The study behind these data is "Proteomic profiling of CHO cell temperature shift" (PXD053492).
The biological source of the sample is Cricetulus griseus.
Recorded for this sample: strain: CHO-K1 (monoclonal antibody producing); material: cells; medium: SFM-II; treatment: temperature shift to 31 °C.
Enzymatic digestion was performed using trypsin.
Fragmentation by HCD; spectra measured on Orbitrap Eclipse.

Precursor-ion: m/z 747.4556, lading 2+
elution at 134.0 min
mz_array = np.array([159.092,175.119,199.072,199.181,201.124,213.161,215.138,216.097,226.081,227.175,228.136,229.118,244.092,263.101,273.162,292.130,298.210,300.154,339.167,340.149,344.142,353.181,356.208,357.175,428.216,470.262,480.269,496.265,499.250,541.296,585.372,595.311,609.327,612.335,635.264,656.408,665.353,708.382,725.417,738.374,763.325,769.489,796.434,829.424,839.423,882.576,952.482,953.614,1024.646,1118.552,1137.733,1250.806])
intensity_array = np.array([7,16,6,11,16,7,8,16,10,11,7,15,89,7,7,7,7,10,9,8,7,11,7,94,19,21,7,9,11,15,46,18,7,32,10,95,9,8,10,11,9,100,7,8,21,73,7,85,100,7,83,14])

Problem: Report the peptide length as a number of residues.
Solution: Peptide length = 14 residues.

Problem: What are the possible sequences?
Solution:
#1 NEILAAILAPLTVR, probability 0.99

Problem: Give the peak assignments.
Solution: 175.119 is y1, 199.181 is int. IL-28, 201.124 is int. TV, 215.138 is int. LT, 216.097 is a2, 226.081 is b2-18, 227.175 is int. IL, 244.092 is b2, 298.210 is int. ILA, 339.167 is b3-18, 340.149 is b3-17, 357.175 is b3, 470.262 is b4, 541.296 is b5, 585.372 is y5, 595.311 is b6-17, 612.335 is b6, 656.408 is y6, 708.382 is b7-17, 725.417 is b7, 769.489 is y7, 882.576 is y8, 953.614 is y9, 1024.646 is y10, 1137.733 is y11, 1250.806 is y12

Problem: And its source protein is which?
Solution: Alpha-ketoglutarate-dependent dioxygenase FTO (Fto, A0A9J7JG17), residues 446 to 459 (shared; other genes: 2).

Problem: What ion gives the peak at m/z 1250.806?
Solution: The peak at m/z 1250.806 is the ion y12, which here means the last 12 residues (ILAAILAPLTVR), charge 1+.